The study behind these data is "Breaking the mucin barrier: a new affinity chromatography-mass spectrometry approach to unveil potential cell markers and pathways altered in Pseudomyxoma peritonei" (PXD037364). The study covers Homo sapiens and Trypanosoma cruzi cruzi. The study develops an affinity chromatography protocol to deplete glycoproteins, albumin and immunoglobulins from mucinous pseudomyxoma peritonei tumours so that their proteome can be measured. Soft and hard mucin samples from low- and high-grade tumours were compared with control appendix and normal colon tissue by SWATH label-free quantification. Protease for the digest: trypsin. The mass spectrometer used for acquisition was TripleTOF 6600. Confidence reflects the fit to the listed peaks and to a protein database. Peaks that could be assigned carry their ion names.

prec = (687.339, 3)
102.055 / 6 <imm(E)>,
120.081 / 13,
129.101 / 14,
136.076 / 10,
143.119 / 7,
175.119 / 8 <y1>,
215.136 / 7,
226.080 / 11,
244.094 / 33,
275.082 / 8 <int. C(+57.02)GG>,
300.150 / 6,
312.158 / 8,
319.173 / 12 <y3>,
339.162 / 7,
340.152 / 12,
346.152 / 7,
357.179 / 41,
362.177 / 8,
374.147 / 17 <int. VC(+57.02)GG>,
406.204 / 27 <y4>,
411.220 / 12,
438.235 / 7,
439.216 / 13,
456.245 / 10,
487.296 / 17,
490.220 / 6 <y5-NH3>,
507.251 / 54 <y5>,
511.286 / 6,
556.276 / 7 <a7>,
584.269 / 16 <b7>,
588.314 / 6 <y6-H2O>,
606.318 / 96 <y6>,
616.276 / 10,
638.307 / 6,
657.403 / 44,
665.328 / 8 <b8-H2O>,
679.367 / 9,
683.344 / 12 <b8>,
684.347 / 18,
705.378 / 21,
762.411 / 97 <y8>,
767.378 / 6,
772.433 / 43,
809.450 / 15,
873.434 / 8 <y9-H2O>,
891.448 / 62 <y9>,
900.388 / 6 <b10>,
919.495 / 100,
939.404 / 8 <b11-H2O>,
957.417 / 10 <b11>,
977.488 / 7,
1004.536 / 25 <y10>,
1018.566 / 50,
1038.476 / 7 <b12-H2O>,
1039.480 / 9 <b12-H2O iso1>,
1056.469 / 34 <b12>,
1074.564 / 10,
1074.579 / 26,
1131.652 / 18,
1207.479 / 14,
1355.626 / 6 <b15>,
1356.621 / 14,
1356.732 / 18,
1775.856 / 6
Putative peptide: GDSGGPLVC(+57.02)GGVLEGVVTSGSR
Probability correct: 0.99
Other contenders: -
PTMs: carbamidomethylation on C9 | Matched intensity: 45% | Cleavages seen: 13 of 21 | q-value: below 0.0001 | Source protein: Complement factor D (CFD, P00746) | Protein positions: 206-227 | Precursor neutral mass: 2058.995 Da | Stretches of unproven order: G1-L7, C9-G10, G20-S21
Likely interfering peptide: QDIVFDGIAQIR, charge 2, m/z 687.87; its peaks: 244.094 (b2); 357.179 (b3); 456.245 (b4); 487.296 (y4); 657.403 (y6); 772.433 (y7); 919.495 (y8); 1018.566 (y9); 1131.652 (y10)